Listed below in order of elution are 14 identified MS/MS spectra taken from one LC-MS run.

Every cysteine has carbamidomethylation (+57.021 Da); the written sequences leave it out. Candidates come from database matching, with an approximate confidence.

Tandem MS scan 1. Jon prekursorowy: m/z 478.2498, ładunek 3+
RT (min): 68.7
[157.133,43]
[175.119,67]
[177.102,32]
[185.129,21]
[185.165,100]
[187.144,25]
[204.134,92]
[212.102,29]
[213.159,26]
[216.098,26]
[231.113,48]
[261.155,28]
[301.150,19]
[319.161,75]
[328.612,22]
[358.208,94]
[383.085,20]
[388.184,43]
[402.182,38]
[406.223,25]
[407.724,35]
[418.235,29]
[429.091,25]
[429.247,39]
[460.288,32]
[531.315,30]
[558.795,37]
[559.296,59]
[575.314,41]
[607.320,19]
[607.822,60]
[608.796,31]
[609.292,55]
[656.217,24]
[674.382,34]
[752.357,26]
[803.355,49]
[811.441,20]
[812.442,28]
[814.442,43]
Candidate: ALATFDPEGEKVR, strong
PTMs: none; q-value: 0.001; Organism: Ruegeria pomeroyi; Measured neutral mass: 1431.728 Da
Interpreted peaks: 157.133 [a2]; 175.119 [y1]; 185.129 [b2]; 407.724 [y7 2+]; 814.442 [y7]

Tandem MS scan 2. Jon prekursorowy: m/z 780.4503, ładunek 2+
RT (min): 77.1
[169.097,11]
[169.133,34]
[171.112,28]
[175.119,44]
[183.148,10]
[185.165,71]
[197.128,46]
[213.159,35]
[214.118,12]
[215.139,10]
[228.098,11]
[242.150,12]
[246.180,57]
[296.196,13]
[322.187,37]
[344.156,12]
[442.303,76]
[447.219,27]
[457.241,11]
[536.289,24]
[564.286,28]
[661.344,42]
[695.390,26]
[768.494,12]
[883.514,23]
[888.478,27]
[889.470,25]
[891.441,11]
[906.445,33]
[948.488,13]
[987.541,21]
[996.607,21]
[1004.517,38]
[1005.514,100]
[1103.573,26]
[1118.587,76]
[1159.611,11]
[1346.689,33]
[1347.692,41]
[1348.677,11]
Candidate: AVAQGHLDGGVLPVVK, very strong
PTMs: none; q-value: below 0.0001; Organism: Ruegeria pomeroyi; Measured neutral mass: 1558.886 Da
Interpreted peaks: 169.133 [int PV-CO]; 171.112 [b2]; 197.128 [int PV]; 214.118 [int GGV]; 242.150 [b3]; 246.180 [y2]; 296.196 [int PVV]; 442.303 [y4]; 536.289 [a6]; 564.286 [b6]; 695.390 [y14 2+]; 768.494 [y8]; 883.514 [y9]; 906.445 [b10]; 996.607 [y10]; 1005.514 [b11]; 1118.587 [b12]
Another precursor seems to contribute: LVSTGNVNITINGEK [z=2] - 213.159 [b2]; 447.219 [y4]; 888.478 [y8]; 987.541 [y9]; 1346.689 [y13]

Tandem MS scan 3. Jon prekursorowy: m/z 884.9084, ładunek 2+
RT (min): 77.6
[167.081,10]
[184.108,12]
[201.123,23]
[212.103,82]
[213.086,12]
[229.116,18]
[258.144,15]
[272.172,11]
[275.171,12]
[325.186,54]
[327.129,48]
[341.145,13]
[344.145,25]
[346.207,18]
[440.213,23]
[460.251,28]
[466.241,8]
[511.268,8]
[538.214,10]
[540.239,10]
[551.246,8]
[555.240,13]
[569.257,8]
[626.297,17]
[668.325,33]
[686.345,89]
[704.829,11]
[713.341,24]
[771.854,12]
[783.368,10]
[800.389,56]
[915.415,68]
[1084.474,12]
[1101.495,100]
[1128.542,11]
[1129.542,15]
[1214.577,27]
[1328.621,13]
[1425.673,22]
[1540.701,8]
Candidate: VEDPNLWDNPENAQK, very strong
PTMs: none; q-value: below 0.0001; Organism: Ruegeria pomeroyi; Measured neutral mass: 1767.802 Da
Interpreted peaks: 184.108 [int PN-CO]; 201.123 [a2]; 212.103 [int PN]; 213.086 [int DP]; 229.116 [b2]; 258.144 [y2-NH3]; 275.171 [y2]; 325.186 [int PNL]; 327.129 [int DPN]; 341.145 [int NPE]; 344.145 [b3]; 346.207 [y3]; 440.213 [int DPNL]; 460.251 [y4]; 511.268 [int PNLW]; 538.214 [b5-NH3]; 540.239 [int PENAQ]; 551.246 [y9 2+]; 555.240 [b5]; 668.325 [b6]; 686.345 [y6]; 704.829 [y12-NH3 2+]; 713.341 [y12 2+]; 783.368 [y7-NH3]; 800.389 [y7]; 915.415 [y8]; 1084.474 [y9-NH3]; 1101.495 [y9]; 1214.577 [y10]; 1328.621 [y11]; 1425.673 [y12]; 1540.701 [y13]

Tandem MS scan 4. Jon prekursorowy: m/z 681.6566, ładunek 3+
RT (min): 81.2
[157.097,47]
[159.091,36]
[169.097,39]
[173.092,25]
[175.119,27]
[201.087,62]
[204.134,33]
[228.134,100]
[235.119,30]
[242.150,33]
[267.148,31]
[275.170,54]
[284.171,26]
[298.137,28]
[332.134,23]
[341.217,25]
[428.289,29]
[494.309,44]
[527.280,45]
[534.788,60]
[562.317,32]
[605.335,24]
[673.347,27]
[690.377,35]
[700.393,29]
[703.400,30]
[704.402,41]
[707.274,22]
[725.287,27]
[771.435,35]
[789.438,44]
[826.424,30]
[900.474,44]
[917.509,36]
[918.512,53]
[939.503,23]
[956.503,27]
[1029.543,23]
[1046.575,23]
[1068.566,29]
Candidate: HPDYPDWGTGQVQSSIAGK, strong
PTMs: none; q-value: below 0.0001; Organism: Ruegeria pomeroyi; Measured neutral mass: 2041.948 Da
Interpreted peaks: 159.091 [imm. W]; 204.134 [y2]; 235.119 [b2]; 242.150 [int IAG]; 275.170 [y3]; 332.134 [b3-H2O]; 562.317 [y6]; 673.347 [y7-NH3]; 690.377 [y7]; 707.274 [b6-H2O]; 725.287 [b6]; 771.435 [y8-H2O]; 789.438 [y8]; 900.474 [y9-NH3]; 917.509 [y9]
Another precursor seems to contribute: GVALVQSGACSALCTAPIHK [z=3] - 157.097 [b2]; 228.134 [b3]; 284.171 [y2]; 341.217 [b4]; 494.309 [y4]; 826.424 [y7]; 939.503 [y8]

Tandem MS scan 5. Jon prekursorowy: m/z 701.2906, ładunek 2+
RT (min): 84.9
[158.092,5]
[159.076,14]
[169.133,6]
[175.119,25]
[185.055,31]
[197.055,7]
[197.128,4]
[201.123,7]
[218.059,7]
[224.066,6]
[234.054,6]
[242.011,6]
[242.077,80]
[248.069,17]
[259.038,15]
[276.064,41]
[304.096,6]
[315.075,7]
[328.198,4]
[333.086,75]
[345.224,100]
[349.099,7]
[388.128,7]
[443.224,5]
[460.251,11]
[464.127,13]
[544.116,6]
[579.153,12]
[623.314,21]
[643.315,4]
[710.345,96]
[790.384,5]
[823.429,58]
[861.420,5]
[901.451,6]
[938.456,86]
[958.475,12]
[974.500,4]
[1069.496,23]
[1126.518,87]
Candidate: DCGMDISYDGIR, very strong
PTMs: only the fixed ones; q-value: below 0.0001; Organism: Ruegeria pomeroyi; Measured neutral mass: 1400.567 Da
Interpreted peaks: 158.092 [y1-NH3]; 175.119 [y1]; 201.123 [int IS]; 218.059 [int CG]; 248.069 [a2]; 276.064 [b2]; 304.096 [int GMD]; 315.075 [b3-H2O]; 328.198 [y3-NH3]; 333.086 [b3]; 345.224 [y3]; 349.099 [int CGM]; 443.224 [y4-NH3]; 460.251 [y4]; 464.127 [b4]; 579.153 [b5]; 623.314 [y5]; 710.345 [y6]; 823.429 [y7]; 938.456 [y8]; 1069.496 [y9]; 1126.518 [y10]

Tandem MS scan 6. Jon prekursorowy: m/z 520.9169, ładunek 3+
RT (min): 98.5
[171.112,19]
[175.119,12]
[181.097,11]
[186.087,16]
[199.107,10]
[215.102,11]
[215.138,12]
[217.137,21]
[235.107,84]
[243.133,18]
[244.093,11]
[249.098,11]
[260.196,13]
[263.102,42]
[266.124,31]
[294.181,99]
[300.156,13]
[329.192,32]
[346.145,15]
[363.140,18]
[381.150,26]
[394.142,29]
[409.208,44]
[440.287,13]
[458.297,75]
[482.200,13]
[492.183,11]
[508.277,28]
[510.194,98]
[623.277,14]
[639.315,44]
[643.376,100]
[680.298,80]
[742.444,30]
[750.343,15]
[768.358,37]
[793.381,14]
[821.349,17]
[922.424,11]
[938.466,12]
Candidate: HQDEIGLEMVDFK, very strong
PTMs: none; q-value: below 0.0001; Organism: Ruegeria pomeroyi; Measured neutral mass: 1559.729 Da
Interpreted peaks: 171.112 [int IG]; 215.102 [int VD]; 215.138 [int EI-CO]; 243.133 [int EI]; 244.093 [int QD]; 249.098 [b2-NH3]; 266.124 [b2]; 294.181 [y2]; 300.156 [int EIG]; 363.140 [b3-H2O]; 381.150 [b3]; 409.208 [y3]; 482.200 [a4]; 492.183 [b4-H2O]; 508.277 [y4]; 510.194 [b4]; 623.277 [b5]; 639.315 [y5]; 680.298 [b6]; 750.343 [y6-H2O]; 768.358 [y6]; 793.381 [b7]; 922.424 [b8]; 938.466 [y8]
Another precursor seems to contribute: DFMLENAVGQPTIK [z=3] - 260.196 [y2]; 263.102 [b2]; 394.142 [b3]; 458.297 [y4]; 643.376 [y6]; 742.444 [y7]; 821.349 [b7]

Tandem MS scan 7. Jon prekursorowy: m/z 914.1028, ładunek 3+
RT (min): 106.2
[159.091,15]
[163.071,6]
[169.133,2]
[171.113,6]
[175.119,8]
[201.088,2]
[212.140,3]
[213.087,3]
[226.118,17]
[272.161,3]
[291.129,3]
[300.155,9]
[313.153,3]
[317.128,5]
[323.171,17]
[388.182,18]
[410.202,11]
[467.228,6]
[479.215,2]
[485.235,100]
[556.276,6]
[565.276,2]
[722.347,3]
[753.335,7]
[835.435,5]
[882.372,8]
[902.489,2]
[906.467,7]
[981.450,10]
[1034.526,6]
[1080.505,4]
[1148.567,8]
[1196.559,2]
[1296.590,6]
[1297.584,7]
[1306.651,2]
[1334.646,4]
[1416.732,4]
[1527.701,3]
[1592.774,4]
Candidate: SAPVTHELAGAGGWSGLDETTFAPPQSG, strong
PTMs: none; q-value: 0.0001; Organism: Ruegeria pomeroyi; Measured neutral mass: 2739.287 Da
Interpreted peaks: 159.091 [imm. W]; 163.071 [y2]; 171.113 [int GL]; 226.118 [int PQ]; 291.129 [y3]; 313.153 [int PQS]; 323.171 [int PPQ]; 388.182 [y4]; 410.202 [int PPQS]; 467.228 [y5-H2O]; 479.215 [int ETTF]; 485.235 [y5]; 556.276 [y6]; 722.347 [b7]; 835.435 [b8]; 906.467 [b9]; 1034.526 [b11]; 1148.567 [b13]; 1306.651 [a14]; 1334.646 [b14]

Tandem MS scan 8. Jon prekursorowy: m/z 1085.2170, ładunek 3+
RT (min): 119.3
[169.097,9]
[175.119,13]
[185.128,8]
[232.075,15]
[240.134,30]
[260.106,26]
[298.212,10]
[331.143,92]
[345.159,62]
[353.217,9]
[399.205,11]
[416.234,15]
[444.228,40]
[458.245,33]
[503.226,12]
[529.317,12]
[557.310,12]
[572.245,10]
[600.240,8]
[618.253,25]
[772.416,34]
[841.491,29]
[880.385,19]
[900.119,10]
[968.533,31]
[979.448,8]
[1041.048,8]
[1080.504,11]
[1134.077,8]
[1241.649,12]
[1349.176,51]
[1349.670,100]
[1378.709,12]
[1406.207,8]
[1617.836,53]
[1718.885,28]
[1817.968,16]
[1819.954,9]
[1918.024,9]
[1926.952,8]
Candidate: VCALLPGGGYADYVVTPAAHCLPVPQGMALR, strong
PTMs: only the fixed ones; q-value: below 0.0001; Organism: Ruegeria pomeroyi; Measured neutral mass: 3252.629 Da
Interpreted peaks: 169.097 [int PA]; 175.119 [y1]; 185.128 [int AL]; 232.075 [int CA]; 240.134 [int PAA]; 260.106 [b2]; 298.212 [int ALL]; 331.143 [b3]; 345.159 [int CAL]; 416.234 [a4]; 444.228 [b4]; 458.245 [int CALL]; 503.226 [int PGGGYA]; 529.317 [a5]; 557.310 [b5]; 772.416 [y7]; 968.533 [y9]; 1241.649 [y11]; 1349.176 [y26 2+]; 1349.670 [y26 2+ isotope]; 1378.709 [y12]; 1617.836 [y15]; 1718.885 [y16]; 1817.968 [y17]

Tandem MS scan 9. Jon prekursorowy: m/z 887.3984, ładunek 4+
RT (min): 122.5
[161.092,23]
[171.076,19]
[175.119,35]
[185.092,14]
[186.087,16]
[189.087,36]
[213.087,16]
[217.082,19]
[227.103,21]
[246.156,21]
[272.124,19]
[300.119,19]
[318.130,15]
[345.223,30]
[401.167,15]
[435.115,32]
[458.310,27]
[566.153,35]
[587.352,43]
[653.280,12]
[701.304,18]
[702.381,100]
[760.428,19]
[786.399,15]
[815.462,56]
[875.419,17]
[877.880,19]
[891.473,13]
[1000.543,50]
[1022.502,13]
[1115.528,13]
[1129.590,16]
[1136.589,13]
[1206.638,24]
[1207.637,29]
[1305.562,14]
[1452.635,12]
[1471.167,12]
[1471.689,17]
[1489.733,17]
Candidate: STTDTTPEITDSHCHLDFPDFEGQLDEIVAR, strong
PTMs: only the fixed ones; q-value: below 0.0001; Organism: Ruegeria pomeroyi; Measured neutral mass: 3545.564 Da
Interpreted peaks: 161.092 [a2]; 171.076 [b2-H2O]; 175.119 [y1]; 185.092 [int PD-CO]; 186.087 [int GQ]; 189.087 [b2]; 213.087 [int PD]; 217.082 [int TD]; 227.103 [int PE]; 246.156 [y2]; 272.124 [b3-H2O]; 300.119 [int TTD-H2O]; 318.130 [int TTD]; 345.223 [y3]; 458.310 [y4]; 587.352 [y5]; 702.381 [y6]; 815.462 [y7]; 1000.543 [y9]; 1129.590 [y10]

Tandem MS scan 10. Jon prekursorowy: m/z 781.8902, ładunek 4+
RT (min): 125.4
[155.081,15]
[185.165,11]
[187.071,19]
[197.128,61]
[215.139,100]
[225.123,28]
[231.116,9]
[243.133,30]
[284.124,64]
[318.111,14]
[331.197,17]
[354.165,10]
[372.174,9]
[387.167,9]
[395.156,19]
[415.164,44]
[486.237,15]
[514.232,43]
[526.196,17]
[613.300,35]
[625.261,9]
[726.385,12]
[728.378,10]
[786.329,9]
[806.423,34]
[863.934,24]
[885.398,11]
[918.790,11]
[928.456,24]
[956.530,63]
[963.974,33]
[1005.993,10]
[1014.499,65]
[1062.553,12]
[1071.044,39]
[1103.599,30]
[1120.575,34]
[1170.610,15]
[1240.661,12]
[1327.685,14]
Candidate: EIEPGEMVVITAEDGVQSHFPFRPQPSK, very strong
PTMs: none; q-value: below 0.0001; Organism: Ruegeria pomeroyi; Measured neutral mass: 3123.532 Da
Interpreted peaks: 155.081 [int PG]; 187.071 [int GE]; 215.139 [a2]; 225.123 [b2-H2O]; 231.116 [int MV]; 243.133 [b2]; 284.124 [int EPG]; 318.111 [int GEM]; 331.197 [y3]; 354.165 [b3-H2O]; 372.174 [b3]; 415.164 [int PGEM]; 514.232 [int PGEMV]; 613.300 [int PGEMVV]; 728.378 [y12 2+]; 786.329 [b7]; 806.423 [y14 2+]; 863.934 [y15 2+]; 885.398 [b8]; 928.456 [y16 2+]; 956.530 [y8]; 963.974 [y17 2+]; 1005.993 [y18-NH3 2+]; 1014.499 [y18 2+]; 1071.044 [y19 2+]; 1103.599 [y9]; 1120.575 [y20 2+]; 1240.661 [y10]; 1327.685 [y11]

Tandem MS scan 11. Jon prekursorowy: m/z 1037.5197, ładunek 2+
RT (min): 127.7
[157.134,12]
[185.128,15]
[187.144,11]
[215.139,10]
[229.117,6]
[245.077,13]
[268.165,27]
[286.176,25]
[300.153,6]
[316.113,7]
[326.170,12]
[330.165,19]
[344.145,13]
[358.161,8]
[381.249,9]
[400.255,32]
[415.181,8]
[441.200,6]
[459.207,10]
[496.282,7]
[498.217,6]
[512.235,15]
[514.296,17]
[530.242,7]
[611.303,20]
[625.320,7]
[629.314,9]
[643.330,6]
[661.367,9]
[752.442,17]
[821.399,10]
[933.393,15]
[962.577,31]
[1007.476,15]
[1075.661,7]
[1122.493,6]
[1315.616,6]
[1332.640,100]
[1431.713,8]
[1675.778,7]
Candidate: AITIDEVPLDWCFNPGVK, very strong
PTMs: only the fixed ones; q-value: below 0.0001; Organism: Ruegeria pomeroyi; Measured neutral mass: 2073.025 Da
Interpreted peaks: 157.134 [a2]; 185.128 [b2]; 187.144 [int IT-CO]; 215.139 [int IT]; 229.117 [int ID]; 245.077 [int DE]; 268.165 [b3-H2O]; 286.176 [b3]; 326.170 [int EVP]; 330.165 [int TID]; 344.145 [int DEV]; 358.161 [int IDE]; 381.249 [b4-H2O]; 400.255 [y4]; 441.200 [int DEVP]; 459.207 [int TIDE]; 496.282 [b5-H2O]; 625.320 [b6-H2O]; 643.330 [b6]; 661.367 [y6]; 821.399 [y7]; 1007.476 [y8]; 1122.493 [y9]; 1315.616 [y11-NH3]; 1332.640 [y11]; 1431.713 [y12]; 1675.778 [y14]

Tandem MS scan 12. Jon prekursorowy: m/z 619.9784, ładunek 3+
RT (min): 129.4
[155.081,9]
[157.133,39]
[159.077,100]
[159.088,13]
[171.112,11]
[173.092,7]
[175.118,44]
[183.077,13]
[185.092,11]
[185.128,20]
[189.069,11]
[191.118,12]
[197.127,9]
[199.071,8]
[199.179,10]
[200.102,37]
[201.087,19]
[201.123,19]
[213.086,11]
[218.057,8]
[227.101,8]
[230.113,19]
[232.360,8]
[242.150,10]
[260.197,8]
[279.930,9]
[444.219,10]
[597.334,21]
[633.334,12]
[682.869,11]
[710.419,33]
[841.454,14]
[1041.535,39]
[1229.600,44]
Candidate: SAAQSAIGMAEMLAHEIK, strong
PTMs: none; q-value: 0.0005; Organism: Ruegeria pomeroyi; Measured neutral mass: 1856.913 Da
Interpreted peaks: 157.133 [int AI-CO]; 159.077 [b2]; 171.112 [int IG]; 173.092 [int AE-CO]; 183.077 [int AE-H2O]; 185.128 [int AI]; 189.069 [int GM]; 200.102 [int AQ]; 201.087 [int AE]; 230.113 [b3]; 242.150 [int AIG]; 260.197 [y2]; 597.334 [y5]; 710.419 [y6]; 841.454 [y7]; 1041.535 [y9]; 1229.600 [y11]

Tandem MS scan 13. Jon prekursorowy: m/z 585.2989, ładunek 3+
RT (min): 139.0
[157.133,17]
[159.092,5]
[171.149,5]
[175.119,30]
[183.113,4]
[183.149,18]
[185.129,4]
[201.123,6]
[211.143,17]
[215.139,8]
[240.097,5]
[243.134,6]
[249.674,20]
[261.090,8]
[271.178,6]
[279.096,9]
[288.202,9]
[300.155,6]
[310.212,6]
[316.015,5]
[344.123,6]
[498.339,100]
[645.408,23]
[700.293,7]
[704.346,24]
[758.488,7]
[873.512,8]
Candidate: ETMEQVYDLFPILR, strong
PTMs: none; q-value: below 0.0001; Organism: Ruegeria pomeroyi; Measured neutral mass: 1752.875 Da
Interpreted peaks: 175.119 [y1]; 183.149 [int PI-CO]; 211.143 [int PI]; 249.674 [y4 2+]; 261.090 [int ME]; 271.178 [y2-NH3]; 279.096 [int YD]; 288.202 [y2]; 344.123 [b3-H2O]; 498.339 [y4]; 645.408 [y5]; 700.293 [b6-H2O]; 758.488 [y6]; 873.512 [y7]

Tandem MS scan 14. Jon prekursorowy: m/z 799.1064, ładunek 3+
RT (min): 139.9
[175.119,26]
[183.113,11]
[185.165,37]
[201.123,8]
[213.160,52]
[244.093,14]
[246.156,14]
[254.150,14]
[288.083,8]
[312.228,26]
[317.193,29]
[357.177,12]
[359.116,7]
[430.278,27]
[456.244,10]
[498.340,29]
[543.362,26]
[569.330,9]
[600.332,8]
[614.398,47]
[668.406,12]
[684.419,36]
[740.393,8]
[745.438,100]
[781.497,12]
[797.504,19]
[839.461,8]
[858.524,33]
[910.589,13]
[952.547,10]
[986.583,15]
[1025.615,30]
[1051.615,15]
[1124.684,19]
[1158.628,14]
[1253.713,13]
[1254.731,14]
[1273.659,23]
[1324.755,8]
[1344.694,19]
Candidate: VIVIDQLGNVADGDQIMALLAAR, very strong
PTMs: none; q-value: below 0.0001; Organism: Ruegeria pomeroyi; Measured neutral mass: 2394.297 Da
Interpreted peaks: 175.119 [y1]; 185.165 [a2]; 213.160 [b2]; 244.093 [int DQ]; 246.156 [y2]; 288.083 [int DGD]; 312.228 [b3]; 317.193 [y3]; 357.177 [int IDQ]; 430.278 [y4]; 456.244 [int VIDQ]; 543.362 [y5]; 614.398 [y6]; 745.438 [y7]; 858.524 [y8]; 952.547 [b9]; 986.583 [y9]; 1051.615 [b10]; 1158.628 [y11]; 1273.659 [y12]; 1344.694 [y13]
Another precursor seems to contribute: LSAAEVDLIWPLLR [z=2] - 201.123 [b2]; 498.340 [y4]; 684.419 [y5]; 797.504 [y6]; 910.589 [y7]; 1025.615 [y8]; 1124.684 [y9]; 1324.755 [y11]

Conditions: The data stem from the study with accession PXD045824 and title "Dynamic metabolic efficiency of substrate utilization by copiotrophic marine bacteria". The study's record names Alteromonas macleodii and Ruegeria pomeroyi DSS-3. Protein extracts, tryptic digest; trap and C18 Reprosil-Gold nanoLC column, 190 min formic acid/acetonitrile gradient; Orbitrap Fusion, orbitrap MS1 at 240000 resolution, data-dependent ion-trap MS/MS, label-free. Sample details: strain: DSS-3; material: cells; medium: acetate. Proteins were proteolysed with trypsin. Instrument for these spectra: Orbitrap Fusion.